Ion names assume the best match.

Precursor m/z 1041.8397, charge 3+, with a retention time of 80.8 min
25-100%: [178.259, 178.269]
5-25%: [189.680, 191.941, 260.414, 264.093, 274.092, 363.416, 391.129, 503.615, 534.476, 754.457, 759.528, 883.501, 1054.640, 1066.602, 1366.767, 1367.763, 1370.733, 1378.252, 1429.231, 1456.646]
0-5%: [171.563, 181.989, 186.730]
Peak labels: y8 = 754.457, y14 = 1366.767, b3 +M(ox)DQ = 391.129, y14 isotope = 1367.763
First choice: M(ox)DQFEGPPANYINTYPTDLSVGAGPAILR
P(correct): 0.60
Not ruled out: n/a
Measured neutral mass: 3122.497 Da

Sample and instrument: Conditions of this sample: organism: Papio (baboon). Enzyme: trypsin. MS/MS on Orbitrap Fusion Lumos, fragmentation by HCD.